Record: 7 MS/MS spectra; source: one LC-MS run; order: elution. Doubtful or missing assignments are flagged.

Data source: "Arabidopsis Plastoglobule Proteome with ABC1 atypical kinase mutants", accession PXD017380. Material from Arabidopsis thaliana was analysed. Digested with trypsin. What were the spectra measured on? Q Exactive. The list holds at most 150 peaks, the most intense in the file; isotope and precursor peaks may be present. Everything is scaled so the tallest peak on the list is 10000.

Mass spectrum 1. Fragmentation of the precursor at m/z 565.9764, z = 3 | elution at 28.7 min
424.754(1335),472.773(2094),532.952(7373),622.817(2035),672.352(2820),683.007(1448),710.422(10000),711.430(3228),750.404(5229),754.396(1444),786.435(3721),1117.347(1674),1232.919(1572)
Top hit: VPGVVYTH[+57.0215]PEVASVGK
Assignment confidence: 40%
Ion assignments: 532.952 y15(3+), 750.404 y14(2+), 786.435 y8, 672.352 y12(2+), 622.817 y11(2+)

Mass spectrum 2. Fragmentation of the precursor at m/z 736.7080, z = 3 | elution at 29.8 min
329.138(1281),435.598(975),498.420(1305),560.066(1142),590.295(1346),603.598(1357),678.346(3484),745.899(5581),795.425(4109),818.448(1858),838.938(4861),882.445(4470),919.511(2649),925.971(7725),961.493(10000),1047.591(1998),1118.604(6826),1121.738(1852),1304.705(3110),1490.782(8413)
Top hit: SAQASSSVGESVAQTSEKDVLK
Assignment confidence: 90%
Calculated monoisotopic mass: 2207.0917 Da
Mass error: +4.7 ppm
Backbone bonds with an ion: 9 of 21
Ion assignments: 961.493 y19(2+), 1490.782 y14, 925.971 y18(2+), 1118.604 y10, 838.938 y16(2+), 882.445 y17(2+), 795.425 y15(2+), 1304.705 y12, 919.511 y8

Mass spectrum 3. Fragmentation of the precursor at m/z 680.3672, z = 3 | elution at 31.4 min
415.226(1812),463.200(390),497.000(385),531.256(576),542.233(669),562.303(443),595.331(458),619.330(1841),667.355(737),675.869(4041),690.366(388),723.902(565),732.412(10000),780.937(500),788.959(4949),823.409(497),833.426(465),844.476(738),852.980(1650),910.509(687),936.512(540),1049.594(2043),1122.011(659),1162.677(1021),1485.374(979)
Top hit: GYNQILLNARPNGVNPNGK
Assignment confidence: 90%
Calculated monoisotopic mass: 2038.0708 Da
Mass error: +4.4 ppm
Backbone bonds with an ion: 7 of 18
Ion assignments: 732.412 y14(2+), 788.959 y15(2+), 675.869 y13(2+), 619.330 y12(2+), 415.226 y4, 852.980 y16(2+), 844.476 y16-17(2+), 667.355 y13-17(2+), 723.902 y14-17(2+), 562.303 y11(2+), 463.200 b4

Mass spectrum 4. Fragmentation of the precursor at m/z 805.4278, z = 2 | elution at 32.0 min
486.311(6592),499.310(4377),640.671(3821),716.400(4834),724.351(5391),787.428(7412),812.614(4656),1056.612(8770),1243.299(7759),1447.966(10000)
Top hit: PPTEEAVVATEPLTR
Assignment confidence: 90%
Calculated monoisotopic mass: 1608.8359 Da
Mass error: +3.2 ppm
Backbone bonds with an ion: 5 of 14
Ion assignments: 1056.612 y10, 787.428 y7, 486.311 y4, 724.351 b7, 716.400 y6

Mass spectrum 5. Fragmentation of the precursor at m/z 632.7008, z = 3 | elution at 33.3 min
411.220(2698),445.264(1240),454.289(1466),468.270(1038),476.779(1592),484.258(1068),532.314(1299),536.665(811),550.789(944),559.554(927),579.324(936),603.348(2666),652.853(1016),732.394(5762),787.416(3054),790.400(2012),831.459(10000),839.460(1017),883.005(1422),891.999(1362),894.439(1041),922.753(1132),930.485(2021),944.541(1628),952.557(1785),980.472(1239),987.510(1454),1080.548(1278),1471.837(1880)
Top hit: IPSKPISQTIVEASLQGK
Assignment confidence: 90%
Calculated monoisotopic mass: 1895.0728 Da
Mass error: +4.1 ppm
Backbone bonds with an ion: 6 of 17
Ion assignments: 831.459 y8, 732.394 y7, 603.348 y6, 952.557 b9, 944.541 y9, 476.779 b9(2+), 883.005 y17-18(2+), 891.999 y17(2+), 532.314 y5, 468.270 b9-17(2+)

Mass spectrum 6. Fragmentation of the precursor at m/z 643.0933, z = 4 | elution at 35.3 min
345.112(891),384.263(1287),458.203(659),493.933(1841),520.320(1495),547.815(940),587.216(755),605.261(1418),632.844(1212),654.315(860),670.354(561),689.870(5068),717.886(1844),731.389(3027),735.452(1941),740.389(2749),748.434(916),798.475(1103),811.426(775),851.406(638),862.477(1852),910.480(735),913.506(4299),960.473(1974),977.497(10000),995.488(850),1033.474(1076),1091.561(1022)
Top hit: AAKIITHPNFNGNTLDNDIM[+15.9949]LIK
Assignment confidence: 90%
Calculated monoisotopic mass: 2568.3370 Da
Mass error: +2.8 ppm
Backbone bonds with an ion: 9 of 22
Ion assignments: 977.497 y8, 689.870 b13(2+), 913.506 y8-64, 731.389 y6-17, 740.389 b14(2+), 960.473 y8-17, 735.452 b7, 862.477 y7, 493.933 b14(3+), 520.320 y4, 384.263 b4, 632.844 b12(2+), 798.475 y7-64, 748.434 y6

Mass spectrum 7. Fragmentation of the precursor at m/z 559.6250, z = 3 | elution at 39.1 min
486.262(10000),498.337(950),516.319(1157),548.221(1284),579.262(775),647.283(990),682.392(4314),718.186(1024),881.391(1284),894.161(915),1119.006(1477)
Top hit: VWM[+15.9949]DVYALPVPGAGGK via the M+1 peak
Assignment confidence: 60%
Other candidates: VW[+15.9949]MDVYALPVPGAGGK via the M+1 peak (prob. 30%)
Same sequence; the site is what is uncertain.
Ion assignments (first sequence): 682.392 y8, 548.221 b4, 881.391 b7, 647.283 b5